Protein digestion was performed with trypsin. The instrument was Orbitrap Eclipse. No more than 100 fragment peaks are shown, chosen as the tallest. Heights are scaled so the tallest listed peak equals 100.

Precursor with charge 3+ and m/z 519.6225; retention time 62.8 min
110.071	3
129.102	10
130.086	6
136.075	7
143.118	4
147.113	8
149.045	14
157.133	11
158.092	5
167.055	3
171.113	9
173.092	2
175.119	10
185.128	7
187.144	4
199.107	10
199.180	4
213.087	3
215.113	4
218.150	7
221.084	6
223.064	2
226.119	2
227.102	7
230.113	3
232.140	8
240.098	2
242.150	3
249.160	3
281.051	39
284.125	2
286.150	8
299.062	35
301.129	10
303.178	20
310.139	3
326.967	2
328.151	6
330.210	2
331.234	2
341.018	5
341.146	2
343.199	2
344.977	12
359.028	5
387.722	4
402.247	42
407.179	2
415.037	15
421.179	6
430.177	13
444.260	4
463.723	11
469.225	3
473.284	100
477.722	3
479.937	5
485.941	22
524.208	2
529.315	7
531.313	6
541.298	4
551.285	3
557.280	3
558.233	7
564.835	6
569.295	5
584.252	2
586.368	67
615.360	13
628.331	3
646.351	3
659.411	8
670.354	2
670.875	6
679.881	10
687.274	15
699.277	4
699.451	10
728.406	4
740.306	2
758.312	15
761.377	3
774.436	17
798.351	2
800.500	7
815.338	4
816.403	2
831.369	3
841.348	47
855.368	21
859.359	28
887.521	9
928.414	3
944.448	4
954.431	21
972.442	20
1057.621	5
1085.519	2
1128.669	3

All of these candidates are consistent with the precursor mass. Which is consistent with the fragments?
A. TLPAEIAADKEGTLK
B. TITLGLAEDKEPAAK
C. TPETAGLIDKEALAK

C = TPETAGLIDKEALAK.

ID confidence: very high
Matched peaks: 147.113 -> y1 | 218.150 -> y2 | 331.234 -> y3 | 531.313 -> y5 | 659.411 -> y6 | 330.210 -> y6²⁺ | 774.436 -> y7 | 387.722 -> y7²⁺ | 887.521 -> y8 | 444.260 -> y8²⁺ | 1057.621 -> y10 | 529.315 -> y10²⁺ | 1128.669 -> y11 | 564.835 -> y11²⁺ | 615.360 -> y12²⁺ | 679.881 -> y13²⁺ | 728.406 -> y14²⁺ | 485.941 -> y14³⁺ | 199.107 -> b2 | 328.151 -> b3 | 670.354 -> b13²⁺ | 129.102 -> y1-H2O | 130.086 -> y1-NH3 | 670.875 -> y13-H2O²⁺ | 310.139 -> b3-H2O | 569.295 -> b11-H2O²⁺ | 171.113 -> a2
Probably co-isolated: YHEQEATIIAVAGR, 3+, precursor 519.94. Ions: 175.119 -> y1 | 232.140 -> y2 | 301.129 -> b2 | 303.178 -> y3 | 402.247 -> y4 | 473.284 -> y5 | 558.233 -> b4 | 586.368 -> y6 | 687.274 -> b5 | 699.451 -> y7 | 758.312 -> b6 | 800.500 -> y8 | 859.359 -> b7 | 972.442 -> b8 | 1085.519 -> b9